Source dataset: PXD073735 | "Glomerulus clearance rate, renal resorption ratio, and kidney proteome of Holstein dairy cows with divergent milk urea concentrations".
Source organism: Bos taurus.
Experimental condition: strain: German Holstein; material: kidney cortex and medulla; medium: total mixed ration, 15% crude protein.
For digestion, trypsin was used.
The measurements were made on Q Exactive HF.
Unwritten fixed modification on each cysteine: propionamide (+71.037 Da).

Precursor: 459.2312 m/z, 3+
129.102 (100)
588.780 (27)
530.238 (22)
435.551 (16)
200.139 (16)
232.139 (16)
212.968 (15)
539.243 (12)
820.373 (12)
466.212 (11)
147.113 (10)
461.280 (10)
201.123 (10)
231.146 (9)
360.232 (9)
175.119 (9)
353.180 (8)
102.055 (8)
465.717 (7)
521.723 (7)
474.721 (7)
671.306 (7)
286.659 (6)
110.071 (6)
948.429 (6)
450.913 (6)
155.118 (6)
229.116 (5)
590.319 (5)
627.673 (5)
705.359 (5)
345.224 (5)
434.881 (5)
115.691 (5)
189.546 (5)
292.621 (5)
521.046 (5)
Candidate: AKVEQDN(deam)ETKGR (very high)
Modified residues: deamidation on N7
Formula: C55H94N18O23
Calculated monoisotopic mass: 1374.6739 Da
Intensity explained: 55%
Neutral mass: 1374.672 Da
Assignments:
129.102 (100) (?)
588.780 (27) (y10++)
530.238 (22) (y9-H2O++)
435.551 (16) (y11+++)
200.139 (16) (b2)
232.139 (16) (y2)
212.968 (15) (?)
539.243 (12) (y9++)
820.373 (12) (y7)
466.212 (11) (y8-NH3++)
147.113 (10) (?)
461.280 (10) (y4)
201.123 (10) (internal VE-CO)
231.146 (9) (y4++)
360.232 (9) (y3)
175.119 (9) (y1)
353.180 (8) (y6++)
102.055 (8) (E immonium)
465.717 (7) (y8-H2O++)
521.723 (7) (?)
474.721 (7) (y8++)
671.306 (7) (?)
286.659 (6) (y5-H2O++)
110.071 (6) (?)
948.429 (6) (y8)
450.913 (6) (?)
155.118 (6) (?)
229.116 (5) (internal VE)
590.319 (5) (y5)
627.673 (5) (?)
705.359 (5) (y6)
345.224 (5) (?)
434.881 (5) (?)
115.691 (5) (?)
189.546 (5) (?)
292.621 (5) (?)
521.046 (5) (?)